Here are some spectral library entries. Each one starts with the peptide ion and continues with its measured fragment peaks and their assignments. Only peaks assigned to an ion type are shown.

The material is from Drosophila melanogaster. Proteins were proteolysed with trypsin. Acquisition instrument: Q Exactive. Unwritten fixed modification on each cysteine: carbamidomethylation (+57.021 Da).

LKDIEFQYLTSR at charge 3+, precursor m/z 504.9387
101.070:10[imm. Q] 120.081:100[imm. F] 136.076:56[imm. Y] 175.119:15[y1] 187.144:7[int. LT-CO] 201.123:10[int. DI-CO] 215.138:3[int. LT] 229.118:3[int. DI] 242.186:3[b2] 262.149:7[y2]
346.174:5[y3-NH3] 357.210:5[b3] 363.198:46[y3] 476.283:50[y4] 486.253:3[int. KDIE] 599.336:11[b5] 639.344:71[y5] 746.409:4[b6] 750.366:31[y6-NH3] 767.398:6[y6]
874.457:4[b7]
How sure: 98%

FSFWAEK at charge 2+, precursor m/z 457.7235
120.081:100[imm. F] 129.103:5[y1-H2O] 130.086:3[y1-NH3] 147.113:7[y1] 159.092:12[imm. W] 207.113:21[a2] 235.108:9[b2] 258.144:5[y2-H2O] 276.155:6[y2] 306.158:1[int. FW-CO]
334.154:4[int. FW] 347.192:15[y3] 387.165:2[int. WAE] 405.192:2[int. FWA] 421.187:4[int. SFW] 492.222:3[int. SFWA] 533.272:11[y4] 680.339:11[y5] 767.375:15[y6]
How sure: 99%

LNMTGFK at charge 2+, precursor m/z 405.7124
104.053:8[imm. M] 120.081:94[imm. F] 129.102:56[y1-H2O] 130.086:46[y1-NH3] 147.113:59[y1] 200.139:7[a2] 211.107:26[b2-NH3] 228.134:41[b2] 290.115:6[int. MTG] 294.180:27[y2]
351.204:70[y3] 452.249:72[y4] 583.290:100[y5] 680.304:71[y6-NH3] 697.334:75[y6]
How sure: 99%

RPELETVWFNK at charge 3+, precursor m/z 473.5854
102.055:29[imm. E] 120.081:100[imm. F] 130.087:12[y1-NH3] 147.113:24[y1] 159.092:42[imm. W] 254.161:7[b2] 261.156:16[y2] 383.202:30[b3] 408.223:14[y3] 496.287:11[b4]
594.298:16[y4] 625.325:20[b5] 708.362:13[b6-H2O] 726.372:14[b6]
How sure: 99%

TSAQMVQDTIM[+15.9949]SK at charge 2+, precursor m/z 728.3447
101.071:29[imm. Q] 129.102:38[y1-H2O] 130.087:5[y1-NH3] 147.113:11[y1] 161.092:29[a2] 171.076:39[b2-H2O] 189.087:38[b2] 200.103:38[int. AQ] 234.145:18[y2] 242.114:45[b3-H2O]
244.093:9[int. QD] 287.134:7[int. SAQ] 317.180:12[y3-CH4SO] 370.168:8[b4-H2O] 381.178:50[y3] 388.182:33[b4] 494.262:13[y4] 519.225:17[b5] 531.312:9[y5-CH4SO] 590.281:15[y10-NH3(2+)]
595.307:35[y5] 618.293:11[b6] 710.335:74[y6] 774.398:24[y7-CH4SO] 821.362:50[y7-NH3] 838.393:100[y7] 873.463:20[y8-CH4SO] 937.465:71[y8] 1004.502:42[y9-CH4SO] 1051.483:12[y9-NH3]
1068.497:88[y9]
How sure: 99%